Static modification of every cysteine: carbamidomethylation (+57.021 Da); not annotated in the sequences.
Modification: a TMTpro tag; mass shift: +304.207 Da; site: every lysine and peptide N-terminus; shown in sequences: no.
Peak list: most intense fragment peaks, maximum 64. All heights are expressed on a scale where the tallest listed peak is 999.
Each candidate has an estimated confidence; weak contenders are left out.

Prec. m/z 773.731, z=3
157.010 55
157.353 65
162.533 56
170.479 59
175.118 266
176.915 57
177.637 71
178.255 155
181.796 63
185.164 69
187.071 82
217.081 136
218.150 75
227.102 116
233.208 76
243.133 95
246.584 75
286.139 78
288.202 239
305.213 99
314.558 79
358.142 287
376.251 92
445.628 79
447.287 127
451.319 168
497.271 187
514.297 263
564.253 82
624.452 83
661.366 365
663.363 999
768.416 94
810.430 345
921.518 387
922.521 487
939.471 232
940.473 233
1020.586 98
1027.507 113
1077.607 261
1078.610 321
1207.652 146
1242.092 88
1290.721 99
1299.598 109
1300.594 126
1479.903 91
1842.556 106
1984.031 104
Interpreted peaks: y1 +R (175.118) | y2 +L (288.202) | y4 +PE (514.297) | y5 +F (661.366) | y7 +FL (921.518) | y8 +V (1020.586) | y9 +G (1077.607) | b1 +A (376.251) | b2 +A (447.287) | b4 +SE (663.363) | b5 +F (810.430) | b6 +E (939.471) | b10 (1299.598) | y4-17 (497.271) | int. EG (187.071) | int. SE (217.081) | int. PE (227.102) | int. EL (243.133) | int. EGV (286.139) | whole tag (305.213) | b6 13C (940.473) | y9 13C (1078.610) | b10 13C (1300.594)
First choice: AASEFESSEGVFLFPELR [very strong]
PTMs: only the fixed ones; Share of listed intensity explained: 64%; Bond coverage: 12 of 17; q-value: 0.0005; From protein: Calsyntenin-1 (CLSTN1, O94985); Residues: 666-683; Precursor neutral mass: 2318.171 Da; Order not fixed by the main ion series: S3-E4, S7-E9, F12-L13, P15-E16

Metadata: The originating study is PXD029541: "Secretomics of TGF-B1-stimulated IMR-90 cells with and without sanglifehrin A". organism=Homo sapiens. Sample conditions: strain: IMR-90; material: lung fibroblast culture supernatant (secretome); method: TMT multiplexed, Orbitrap Fusion Lumos; extract: tryptic peptides. The protease here was trypsin.